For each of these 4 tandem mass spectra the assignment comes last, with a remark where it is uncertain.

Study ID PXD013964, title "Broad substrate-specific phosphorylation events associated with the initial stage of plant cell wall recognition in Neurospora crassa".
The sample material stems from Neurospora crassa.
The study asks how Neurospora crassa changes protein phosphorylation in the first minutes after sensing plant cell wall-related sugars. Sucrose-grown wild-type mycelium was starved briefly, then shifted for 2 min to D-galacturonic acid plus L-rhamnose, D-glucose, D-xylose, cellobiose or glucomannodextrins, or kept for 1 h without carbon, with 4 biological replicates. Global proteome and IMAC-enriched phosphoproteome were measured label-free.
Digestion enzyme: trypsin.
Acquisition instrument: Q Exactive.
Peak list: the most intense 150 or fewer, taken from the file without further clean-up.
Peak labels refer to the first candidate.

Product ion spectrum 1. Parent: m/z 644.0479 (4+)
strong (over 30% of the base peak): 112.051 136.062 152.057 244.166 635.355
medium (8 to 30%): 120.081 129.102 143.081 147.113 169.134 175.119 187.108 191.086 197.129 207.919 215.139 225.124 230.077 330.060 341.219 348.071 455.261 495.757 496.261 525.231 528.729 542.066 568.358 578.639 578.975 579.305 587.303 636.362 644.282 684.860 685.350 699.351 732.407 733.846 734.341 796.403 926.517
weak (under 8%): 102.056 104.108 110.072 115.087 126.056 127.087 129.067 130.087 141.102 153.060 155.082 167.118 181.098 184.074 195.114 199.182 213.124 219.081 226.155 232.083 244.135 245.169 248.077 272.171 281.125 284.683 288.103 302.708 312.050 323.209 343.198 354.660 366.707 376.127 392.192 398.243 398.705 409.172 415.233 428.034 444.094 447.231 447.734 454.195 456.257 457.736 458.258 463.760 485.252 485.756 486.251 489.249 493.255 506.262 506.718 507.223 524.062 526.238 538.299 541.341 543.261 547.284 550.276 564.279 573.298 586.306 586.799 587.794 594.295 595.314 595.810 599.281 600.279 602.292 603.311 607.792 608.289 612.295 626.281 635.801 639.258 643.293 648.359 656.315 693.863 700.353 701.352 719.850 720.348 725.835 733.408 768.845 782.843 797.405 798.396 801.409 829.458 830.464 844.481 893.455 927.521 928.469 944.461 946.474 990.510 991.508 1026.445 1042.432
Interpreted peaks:
102.056: a1
129.102: y1-H2O
130.087: y1-NH3
147.113: y1
215.139: a2
225.124: b2-H2O
226.155: y2-H2O
244.166: y2
245.169: y2 M+1
323.209: y3-H2O
341.219: y3
366.707: y8-CH4SO(2+)
398.243: y4
398.705: y8(2+)
415.233: y9-CH4SO(2+)
447.231: y9(2+)
447.734: y9(2+) M+1
454.195: b4-H2O
455.261: y5
463.760: y10-CH4SO(2+)
495.757: y10(2+)
496.261: y10(2+) M+1
525.231: b5-H2O
526.238: b5-H2O M+1
538.299: y6-CH4SO
602.292: y6
635.355: y7-CH4SO
636.362: y7-CH4SO M+1
699.351: y7
700.353: y7 M+1
701.352: y7 M+2
732.407: y8-CH4SO
733.408: y8-CH4SO M+1
796.403: y8
797.405: y8 M+1
829.458: y9-CH4SO
830.464: y9-CH4SO M+1
893.455: y9
990.510: y10
991.508: y10 M+1
Sequence: ELDNAPS(ph)RKNT(ph)PVPPPPM(ox)GGPPK selected as M+1 [fairly confident]
Backbone bonds with an ion: 10 of 22
From protein: Golgi reassembly stacking protein (NCU09217, Q1K6C8)
Position in protein: 336-358
Protein's organism: Neurospora crassa
Precursor neutral mass: 2572.162 Da (M+1 peak)

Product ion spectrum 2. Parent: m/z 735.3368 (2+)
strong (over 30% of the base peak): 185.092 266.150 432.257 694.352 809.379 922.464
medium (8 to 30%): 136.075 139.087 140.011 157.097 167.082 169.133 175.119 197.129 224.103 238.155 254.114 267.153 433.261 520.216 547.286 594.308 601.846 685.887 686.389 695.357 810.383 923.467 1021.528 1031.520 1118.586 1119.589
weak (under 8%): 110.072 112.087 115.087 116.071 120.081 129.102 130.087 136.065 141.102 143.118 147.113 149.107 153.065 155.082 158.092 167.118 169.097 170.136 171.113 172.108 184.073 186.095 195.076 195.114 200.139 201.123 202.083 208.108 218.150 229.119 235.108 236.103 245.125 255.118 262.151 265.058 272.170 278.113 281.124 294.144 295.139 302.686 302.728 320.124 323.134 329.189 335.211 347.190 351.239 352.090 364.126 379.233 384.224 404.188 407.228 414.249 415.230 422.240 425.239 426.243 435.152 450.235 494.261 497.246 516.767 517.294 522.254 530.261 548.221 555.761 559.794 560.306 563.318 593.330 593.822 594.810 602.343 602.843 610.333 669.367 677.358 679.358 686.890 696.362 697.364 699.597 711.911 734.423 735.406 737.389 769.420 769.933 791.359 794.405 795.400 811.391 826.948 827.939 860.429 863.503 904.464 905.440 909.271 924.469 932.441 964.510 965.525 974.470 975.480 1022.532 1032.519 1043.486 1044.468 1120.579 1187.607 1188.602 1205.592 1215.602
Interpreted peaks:
112.087: immonium R-NH3
120.081: immonium F
143.118: internal GL-CO
157.097: a2
158.092: y1-NH3
167.082: b2-H2O
169.133: internal PV-CO
170.136: internal PV-CO M+1
171.113: internal GL
175.119: y1
185.092: b2
186.095: b2 M+1
197.129: internal PV
201.123: internal LS
229.119: internal ID
245.125: y2-NH3
254.114: b3-H3PO4
255.118: b3-H3PO4 M+1
262.151: y2
265.058: internal PS(ph)
320.124: internal FDG
352.090: b3
364.126: internal S(ph)PV
414.249: y4-H2O
415.230: y4-NH3
425.239: internal PVID
426.243: internal PVID M+1
432.257: y4
433.261: y4 M+1
435.152: internal DFDG
450.235: b5-H3PO4
530.261: y5-NH3
547.286: y5
559.794: y10(2+)
563.318: b6-H3PO4
594.308: y11-H3PO4(2+)
594.810: y11-H3PO4(2+) M+1
694.352: y6
695.357: y6 M+1
696.362: y6 M+2
809.379: y7
810.383: y7 M+1
811.391: y7 M+2
905.440: y8-NH3
922.464: y8
923.467: y8 M+1
924.469: y8 M+2
1021.528: y9
1022.532: y9 M+1
1118.586: y10
1119.589: y10 M+1
1187.607: y11-H3PO4
1188.602: y11-H3PO4 M+1
Sequence: SPS(ph)PVIDFDGLSR [fairly confident]
Backbone bonds with an ion: 10 of 12
From protein: GTP cyclohydrolase 1 (gch-1, P51599)
Position in protein: 97-109
Protein's organism: Neurospora crassa
Precursor neutral mass: 1468.659 Da

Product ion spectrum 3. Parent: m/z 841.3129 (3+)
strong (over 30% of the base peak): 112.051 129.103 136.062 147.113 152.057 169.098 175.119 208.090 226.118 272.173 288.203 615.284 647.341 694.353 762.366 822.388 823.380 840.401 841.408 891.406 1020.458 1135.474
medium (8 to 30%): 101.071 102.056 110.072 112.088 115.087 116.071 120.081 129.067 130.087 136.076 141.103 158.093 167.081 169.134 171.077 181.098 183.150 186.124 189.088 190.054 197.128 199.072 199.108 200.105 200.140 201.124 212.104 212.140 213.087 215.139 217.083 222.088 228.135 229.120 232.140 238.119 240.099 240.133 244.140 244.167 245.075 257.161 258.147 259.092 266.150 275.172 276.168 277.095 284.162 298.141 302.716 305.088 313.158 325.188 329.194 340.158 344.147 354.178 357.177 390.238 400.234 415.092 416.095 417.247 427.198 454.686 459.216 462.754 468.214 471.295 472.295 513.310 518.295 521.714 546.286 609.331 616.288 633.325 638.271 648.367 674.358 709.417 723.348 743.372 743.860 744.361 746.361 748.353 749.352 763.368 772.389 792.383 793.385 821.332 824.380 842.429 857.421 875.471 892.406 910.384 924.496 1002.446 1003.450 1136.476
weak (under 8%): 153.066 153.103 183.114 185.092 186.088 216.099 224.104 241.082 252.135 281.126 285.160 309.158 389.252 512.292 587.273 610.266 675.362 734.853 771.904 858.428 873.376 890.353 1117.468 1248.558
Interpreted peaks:
102.056: immonium E
112.088: immonium R-NH3
158.093: y1-NH3
175.119: y1
244.140: b2
288.203: y2
313.158: b3-H3PO4
417.247: y3
427.198: b4-H3PO4
454.686: b8-H3PO4(2+)
546.286: y4
638.271: b5
647.341: y5
744.361: y6-H2O
762.366: y6
763.368: y6 M+1
821.332: b7-H3PO4
891.406: y7
892.406: y7 M+1
1002.446: y8-H2O
1003.450: y8-H2O M+1
1020.458: y8
1117.468: y9-H2O
1135.474: y9
1136.476: y9 M+1
1248.558: y10
Sequence: RSS(ph)NLS(ph)NSS(ph)TLDEEDTEELR [doubtful]; alternatively RSS(ph)NLS(ph)NSST(ph)LDEEDTEELR [doubtful]; alternatively RS(ph)SNLS(ph)NSS(ph)TLDEEDTEELR [doubtful]; alternatively RSS(ph)NLS(ph)NS(ph)STLDEEDTEELR [doubtful]
Precursor neutral mass: 2520.917 Da

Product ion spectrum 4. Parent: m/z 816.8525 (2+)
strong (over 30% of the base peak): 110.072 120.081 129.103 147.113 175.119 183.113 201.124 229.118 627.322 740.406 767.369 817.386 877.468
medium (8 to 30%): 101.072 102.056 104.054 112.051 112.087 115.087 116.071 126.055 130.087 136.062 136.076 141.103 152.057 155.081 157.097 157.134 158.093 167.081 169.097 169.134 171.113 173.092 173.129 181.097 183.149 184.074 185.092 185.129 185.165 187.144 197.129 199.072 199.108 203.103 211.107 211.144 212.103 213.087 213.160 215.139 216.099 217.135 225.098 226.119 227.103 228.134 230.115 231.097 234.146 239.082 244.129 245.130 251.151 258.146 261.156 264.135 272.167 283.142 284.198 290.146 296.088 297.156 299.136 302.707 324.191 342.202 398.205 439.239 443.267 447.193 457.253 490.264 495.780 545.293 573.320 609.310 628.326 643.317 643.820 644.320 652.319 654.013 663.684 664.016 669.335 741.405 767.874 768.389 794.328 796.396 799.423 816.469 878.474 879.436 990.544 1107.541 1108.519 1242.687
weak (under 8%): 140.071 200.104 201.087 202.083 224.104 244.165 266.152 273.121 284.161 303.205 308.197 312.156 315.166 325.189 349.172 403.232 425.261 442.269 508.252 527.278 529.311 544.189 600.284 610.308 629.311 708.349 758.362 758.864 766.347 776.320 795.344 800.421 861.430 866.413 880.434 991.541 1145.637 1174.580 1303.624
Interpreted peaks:
102.056: immonium E
110.072: immonium H
112.087: immonium R-NH3
158.093: y1-NH3
175.119: y1
203.103: a2
213.087: b2-H2O
231.097: b2
273.121: y2-NH3
290.146: y2
403.232: y3
439.239: y7(2+)
490.264: y4
495.780: y8(2+)
544.189: b5-H3PO4
609.310: y5-H2O
610.308: y5-H2O M+1
627.322: y5
628.326: y5 M+1
652.319: y11-H3PO4(2+)
740.406: y6
741.405: y6 M+1
767.369: p-H3PO4(2+)
767.874: p-H3PO4(2+) M+1
794.328: b7-H3PO4
877.468: y7
878.474: y7 M+1
990.544: y8
991.541: y8 M+1
1174.580: y10-H3PO4
1303.624: y11-H3PO4
Sequence: TEES(ph)DIHIHSIDR selected as M+1 [fairly confident]
Backbone bonds with an ion: 9 of 12
From protein: DUF8035 domain-containing protein (NCU00627, Q7SI25)
Position in protein: 107-119
Protein's organism: Neurospora crassa
Precursor neutral mass: 1631.690 Da (M+1 peak)